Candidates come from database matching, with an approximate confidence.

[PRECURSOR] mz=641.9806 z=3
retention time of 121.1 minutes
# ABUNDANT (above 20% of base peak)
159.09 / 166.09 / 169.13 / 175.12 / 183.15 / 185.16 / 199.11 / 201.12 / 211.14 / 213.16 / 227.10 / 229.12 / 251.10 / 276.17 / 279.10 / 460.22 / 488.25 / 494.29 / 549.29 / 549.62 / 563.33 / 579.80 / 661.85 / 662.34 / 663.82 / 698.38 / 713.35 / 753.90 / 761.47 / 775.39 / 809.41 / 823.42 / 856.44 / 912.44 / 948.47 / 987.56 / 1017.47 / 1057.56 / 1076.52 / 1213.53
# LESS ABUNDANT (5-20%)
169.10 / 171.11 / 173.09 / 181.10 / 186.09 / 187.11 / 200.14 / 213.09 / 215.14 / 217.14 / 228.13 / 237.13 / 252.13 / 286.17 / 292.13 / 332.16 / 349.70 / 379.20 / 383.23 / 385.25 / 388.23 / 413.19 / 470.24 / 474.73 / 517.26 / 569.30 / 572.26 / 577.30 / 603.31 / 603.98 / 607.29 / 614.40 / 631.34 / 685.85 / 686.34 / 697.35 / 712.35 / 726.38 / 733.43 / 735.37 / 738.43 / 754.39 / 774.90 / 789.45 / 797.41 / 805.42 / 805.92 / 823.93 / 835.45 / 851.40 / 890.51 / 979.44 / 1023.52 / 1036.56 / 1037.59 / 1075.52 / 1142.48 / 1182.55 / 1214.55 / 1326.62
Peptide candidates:
1. DYPPEWLSTHPLPDTR (confidence 99%)
Elemental formula: C88H126N22O27 | Theoretical neutral mass: 1922.9163 Da | Error: +1.9 ppm | Backbone bonds with an ion: 10 of 15 | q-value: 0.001 | From protein: Peptidase M48 domain-containing protein (aq_972, O67101) | Location: 220-235 | Observed mass: 1922.920 Da | Residues whose order the peaks leave open: D1-Y2, W6-L7, S8-T9, P11-L12, P13-D14
Fragment annotation: 175.12: y1, 276.17: y2, 488.25: y4, 698.38: y6, 349.70: y6 2+, 835.45: y7, 1023.52: y9, 661.85: y11 2+, 726.38: y12 2+, 774.90: y13 2+, 823.42: y14 2+, 549.29: y14 3+, 279.10: b2, 470.24: y4-H2O, 251.10: a2, 159.09: immonium W, 549.62: y14 3+ isotope

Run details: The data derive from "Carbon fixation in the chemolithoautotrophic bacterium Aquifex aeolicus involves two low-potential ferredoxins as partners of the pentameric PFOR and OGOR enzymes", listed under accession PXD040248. The sample analysed here came from Aquifex aeolicus. Recorded for this sample: strain: VF5; material: cells; medium: SME mineral medium with thiosulfate under H2/CO2; time: late exponential phase; extract: total protein extract (5% SDS), S-Trap digestion. Enzyme: trypsin. Instrument = Q Exactive; fragmentation = HCD.